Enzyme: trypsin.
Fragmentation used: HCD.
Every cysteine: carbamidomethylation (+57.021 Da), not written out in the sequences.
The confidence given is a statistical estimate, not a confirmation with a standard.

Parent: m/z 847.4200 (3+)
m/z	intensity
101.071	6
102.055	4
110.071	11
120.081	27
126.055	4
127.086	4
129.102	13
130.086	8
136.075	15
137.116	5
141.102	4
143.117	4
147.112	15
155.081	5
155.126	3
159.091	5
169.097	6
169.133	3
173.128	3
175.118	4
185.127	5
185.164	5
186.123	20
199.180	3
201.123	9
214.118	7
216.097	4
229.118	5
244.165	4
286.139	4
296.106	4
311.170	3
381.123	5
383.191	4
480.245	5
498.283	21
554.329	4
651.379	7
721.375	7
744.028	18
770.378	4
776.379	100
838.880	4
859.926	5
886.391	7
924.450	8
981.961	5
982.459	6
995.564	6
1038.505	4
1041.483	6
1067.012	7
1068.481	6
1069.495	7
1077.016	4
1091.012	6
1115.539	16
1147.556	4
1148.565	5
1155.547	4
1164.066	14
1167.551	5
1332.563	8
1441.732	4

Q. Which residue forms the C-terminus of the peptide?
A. The residue is lysine (K).

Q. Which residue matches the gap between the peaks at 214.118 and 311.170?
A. Gap 97.052: proline (P), residue mass 97.053.

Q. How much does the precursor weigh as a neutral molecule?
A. First m/z − 1.00728, then × 3: 2539.238 Da.

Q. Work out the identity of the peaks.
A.
y1 147.112
y6 554.329
y7 651.379
y10 995.564
y10^2 498.283
y14 1441.732
y14^2 721.375
y16^2 859.926
y17^2 924.450
y18^2 981.961
y19^2 1038.505
y20^2 1067.012
y21^2 1115.539
y21^3 744.028
y22^2 1164.066
y22^3 776.379
b2 214.118
b3 311.170
b20^2 1091.012
y1-H2O 129.102
y1-NH3 130.086
y22-NH3^2 1155.547
b16-NH3^2 886.391
a2 186.123
int(PG-CO) 127.086
int(PG) 155.081
int(LD-CO) 201.123
int(LD) 229.118
int(GLD) 286.139
int(PGLD) 383.191
int(PPGLD) 480.245
immonium E 102.055
immonium F 120.081
immonium Y 136.075
y18^2 iso1 982.459

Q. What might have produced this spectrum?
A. NVPPGLDEYNPFSDSRTPPPGGVK
P(correct): 0.99